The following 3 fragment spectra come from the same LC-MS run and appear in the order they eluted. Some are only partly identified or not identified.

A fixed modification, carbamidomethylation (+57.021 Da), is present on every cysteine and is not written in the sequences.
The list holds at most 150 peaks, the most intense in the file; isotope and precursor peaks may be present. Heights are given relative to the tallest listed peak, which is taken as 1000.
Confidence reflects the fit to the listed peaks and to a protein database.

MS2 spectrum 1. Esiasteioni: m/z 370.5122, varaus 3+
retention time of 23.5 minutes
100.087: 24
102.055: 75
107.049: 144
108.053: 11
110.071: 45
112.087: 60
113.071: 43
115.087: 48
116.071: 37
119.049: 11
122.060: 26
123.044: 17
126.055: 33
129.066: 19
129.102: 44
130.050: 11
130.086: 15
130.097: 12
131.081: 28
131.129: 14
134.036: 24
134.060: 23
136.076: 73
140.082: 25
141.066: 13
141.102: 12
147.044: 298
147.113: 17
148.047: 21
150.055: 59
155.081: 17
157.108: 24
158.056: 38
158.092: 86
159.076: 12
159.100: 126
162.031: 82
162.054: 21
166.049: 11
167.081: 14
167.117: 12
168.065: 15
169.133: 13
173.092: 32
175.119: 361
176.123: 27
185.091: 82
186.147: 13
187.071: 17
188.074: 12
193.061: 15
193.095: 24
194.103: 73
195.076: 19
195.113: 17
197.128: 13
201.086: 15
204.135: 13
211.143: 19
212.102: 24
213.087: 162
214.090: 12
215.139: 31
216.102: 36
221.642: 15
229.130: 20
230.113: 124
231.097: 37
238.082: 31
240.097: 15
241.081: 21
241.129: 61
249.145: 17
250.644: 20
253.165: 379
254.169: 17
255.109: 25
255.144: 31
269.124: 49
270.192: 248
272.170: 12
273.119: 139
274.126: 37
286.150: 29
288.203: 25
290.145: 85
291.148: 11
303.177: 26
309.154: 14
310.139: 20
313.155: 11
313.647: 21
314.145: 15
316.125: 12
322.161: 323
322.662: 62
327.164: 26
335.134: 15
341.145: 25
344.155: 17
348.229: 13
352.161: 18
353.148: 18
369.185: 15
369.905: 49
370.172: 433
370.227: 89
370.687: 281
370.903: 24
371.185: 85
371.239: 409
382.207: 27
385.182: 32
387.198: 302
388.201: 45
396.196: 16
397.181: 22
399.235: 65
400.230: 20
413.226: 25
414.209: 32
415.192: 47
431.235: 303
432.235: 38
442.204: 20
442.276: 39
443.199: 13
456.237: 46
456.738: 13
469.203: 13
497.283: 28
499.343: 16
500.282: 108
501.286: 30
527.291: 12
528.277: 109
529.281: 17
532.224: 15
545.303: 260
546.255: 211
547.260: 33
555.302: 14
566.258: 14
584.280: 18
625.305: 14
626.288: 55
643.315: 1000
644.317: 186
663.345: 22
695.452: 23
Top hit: [+27.9949]-TRIEDEYR
P(correct): 80%
Alternative assignments: something else (prob. 20%)
Precursor neutral mass: 1108.515 Da
Peaks accounted for:
  175.12 y1
  130.05 b1
  286.15 b2
  399.24 b3
  528.28 b4
  322.16 b5(2+)
  157.11 y1-H2O
  158.09 y1-NH3
  269.12 b2-NH3
  382.21 b3-NH3
  313.16 b5-H2O(2+)
  313.65 b5-NH3(2+)
  102.06 a1
  500.28 a4
  112.09 imm(R-NH3)
  136.08 imm(Y)
  176.12 y1 13C
  322.66 b5(2+) 13C
  501.29 a4 13C
  529.28 b4 13C

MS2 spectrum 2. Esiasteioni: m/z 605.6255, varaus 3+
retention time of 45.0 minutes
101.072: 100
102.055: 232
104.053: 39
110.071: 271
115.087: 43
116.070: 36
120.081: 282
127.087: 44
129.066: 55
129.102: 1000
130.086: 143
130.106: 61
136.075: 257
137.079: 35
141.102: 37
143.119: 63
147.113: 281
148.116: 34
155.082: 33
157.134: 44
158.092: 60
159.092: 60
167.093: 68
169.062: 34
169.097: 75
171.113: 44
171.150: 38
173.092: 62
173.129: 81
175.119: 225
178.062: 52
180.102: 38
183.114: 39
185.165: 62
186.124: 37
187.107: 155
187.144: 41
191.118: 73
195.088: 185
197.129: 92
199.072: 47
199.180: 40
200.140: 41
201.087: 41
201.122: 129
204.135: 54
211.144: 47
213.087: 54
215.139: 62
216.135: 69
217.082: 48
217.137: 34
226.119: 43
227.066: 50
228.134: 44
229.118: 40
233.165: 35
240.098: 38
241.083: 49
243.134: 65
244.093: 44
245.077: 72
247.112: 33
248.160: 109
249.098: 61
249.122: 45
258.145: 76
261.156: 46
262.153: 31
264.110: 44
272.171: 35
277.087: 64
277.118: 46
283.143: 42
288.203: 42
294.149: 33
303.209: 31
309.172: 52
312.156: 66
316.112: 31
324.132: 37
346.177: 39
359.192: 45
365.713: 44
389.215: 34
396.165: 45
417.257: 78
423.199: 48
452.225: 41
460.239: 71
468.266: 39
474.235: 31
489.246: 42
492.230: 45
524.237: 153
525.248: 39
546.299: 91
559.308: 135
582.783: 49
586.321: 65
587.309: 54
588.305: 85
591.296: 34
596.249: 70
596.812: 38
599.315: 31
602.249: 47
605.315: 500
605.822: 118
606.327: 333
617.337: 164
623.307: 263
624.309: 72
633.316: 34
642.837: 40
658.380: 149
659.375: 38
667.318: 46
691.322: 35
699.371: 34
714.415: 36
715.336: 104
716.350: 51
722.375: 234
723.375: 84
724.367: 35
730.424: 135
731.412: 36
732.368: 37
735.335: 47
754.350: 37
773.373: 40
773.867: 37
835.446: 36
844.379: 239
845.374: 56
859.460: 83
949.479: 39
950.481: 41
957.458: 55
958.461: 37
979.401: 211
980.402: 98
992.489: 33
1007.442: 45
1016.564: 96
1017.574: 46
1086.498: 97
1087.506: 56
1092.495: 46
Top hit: SKFEENEDIVVM[+15.9949]ETK via the M+1 peak
P(correct): 99%
PTMs: oxidation on M12
Protein: Inositol 1,4,5-trisphosphate-gated calcium channel ITPR3 (ITPR3, Q14573)
Protein's organism: Homo sapiens
Precursor neutral mass: 1813.855 Da (M+1 peak)
Peaks accounted for:
  147.11 y1
  248.16 y2
  524.24 y4
  623.31 y5
  312.16 y5(2+)
  722.38 y6
  950.48 y8
  216.14 b2
  735.34 b6
  979.40 b8
  129.10 y1-H2O
  130.09 y1-NH3
  116.07 y2-NH3(2+)
  359.19 y3-H2O
  180.10 y3-H2O(2+)
  460.24 y4-CH4SO
  559.31 y5-CH4SO
  658.38 y6-CH4SO
  346.18 b3-NH3
  474.24 b4-H2O
  102.06 imm(E)
  104.05 imm(M)
  120.08 imm(F)
  130.11 y1-H2O 13C
  148.12 y1 13C
  624.31 y5 13C
  723.38 y6 13C
  980.40 b8 13C

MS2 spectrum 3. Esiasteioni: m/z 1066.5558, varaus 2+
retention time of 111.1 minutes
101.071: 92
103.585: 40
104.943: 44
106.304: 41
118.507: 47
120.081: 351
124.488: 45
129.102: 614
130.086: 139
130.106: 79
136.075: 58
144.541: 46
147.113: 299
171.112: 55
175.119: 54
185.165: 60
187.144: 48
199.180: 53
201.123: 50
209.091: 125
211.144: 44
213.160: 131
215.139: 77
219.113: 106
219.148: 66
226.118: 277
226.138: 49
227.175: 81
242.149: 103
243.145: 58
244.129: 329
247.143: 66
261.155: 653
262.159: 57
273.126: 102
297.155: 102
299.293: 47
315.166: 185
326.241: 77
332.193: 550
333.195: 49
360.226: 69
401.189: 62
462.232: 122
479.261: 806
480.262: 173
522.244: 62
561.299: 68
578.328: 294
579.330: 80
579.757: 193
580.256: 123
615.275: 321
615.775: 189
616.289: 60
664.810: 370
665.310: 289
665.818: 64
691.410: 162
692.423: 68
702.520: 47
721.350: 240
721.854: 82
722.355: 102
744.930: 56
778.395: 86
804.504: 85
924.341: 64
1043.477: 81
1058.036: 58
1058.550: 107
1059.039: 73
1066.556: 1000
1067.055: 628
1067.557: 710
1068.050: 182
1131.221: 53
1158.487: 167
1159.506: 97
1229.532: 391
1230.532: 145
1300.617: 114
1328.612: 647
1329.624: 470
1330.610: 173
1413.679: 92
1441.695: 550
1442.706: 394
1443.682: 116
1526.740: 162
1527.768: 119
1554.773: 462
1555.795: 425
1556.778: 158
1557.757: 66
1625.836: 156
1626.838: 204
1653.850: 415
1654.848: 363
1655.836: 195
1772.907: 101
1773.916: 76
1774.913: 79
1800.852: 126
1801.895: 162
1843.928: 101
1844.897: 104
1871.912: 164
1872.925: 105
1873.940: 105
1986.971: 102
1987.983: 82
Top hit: [+27.9949]-MLQEDELRDAVLLVFANK
P(correct): 50%
Alternative assignments: something else (prob. 50%)
Precursor neutral mass: 2131.097 Da
Peaks accounted for:
  147.11 y1
  261.16 y2
  332.19 y3
  479.26 y4
  578.33 y5
  691.41 y6
  804.50 y7
  273.13 b2
  401.19 b3
  1043.48 b8
  579.76 b9(2+)
  1229.53 b10
  615.28 b10(2+)
  1328.61 b11
  664.81 b11(2+)
  1441.70 b12
  721.35 b12(2+)
  1554.77 b13
  1653.85 b14
  129.10 y1-H2O
  130.09 y1-NH3
  243.15 y2-H2O
  244.13 y2-NH3
  315.17 y3-NH3
  462.23 y4-NH3
  561.30 y5-NH3
  1300.62 a11
  1058.04 precursor-NH3(2+)
  1066.56 precursor(2+)
  171.11 AV internal
  185.17 VL-CO internal
  199.18 LL-CO internal
  213.16 VL internal
  219.11 FA internal
  219.15 VF-CO internal
  227.18 LL internal
  242.15 LQ internal
  247.14 VF internal
  326.24 VLL internal
  360.23 LVF internal
  101.07 imm(Q)
  120.08 imm(F)
  130.11 y1-H2O 13C
  262.16 y2 13C
  333.20 y3 13C
  480.26 y4 13C
  579.33 y5 13C
  580.26 b9(2+) 13C
  615.78 b10(2+) 13C
  665.31 b11(2+) 13C
  665.82 b11(2+) 13C2
  721.85 b12(2+) 13C
  722.36 b12(2+) 13C2
  1067.06 precursor(2+) 13C
  1067.56 precursor(2+) 13C2
  1068.05 precursor(2+) 13C3
  1230.53 b10 13C
  1329.62 b11 13C
  1442.71 b12 13C
  1654.85 b14 13C

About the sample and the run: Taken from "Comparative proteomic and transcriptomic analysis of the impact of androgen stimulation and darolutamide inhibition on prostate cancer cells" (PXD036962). Sample from Homo sapiens. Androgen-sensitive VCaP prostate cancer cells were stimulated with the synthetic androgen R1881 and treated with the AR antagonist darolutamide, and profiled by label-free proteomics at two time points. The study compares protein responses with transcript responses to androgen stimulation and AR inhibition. VCaP cells lysed in 5% SDS, trypsin digestion (S-trap), high-pH reverse phase fractionation into 6 fractions, 2 h nanoLC-MS/MS on Q Exactive Plus, label-free quantification with MaxQuant. The sample: strain: VCaP; material: prostate cancer cell line. Digestion protease: trypsin. The peptide ions were fragmented by HCD; the mass spectrometer was Q Exactive Plus.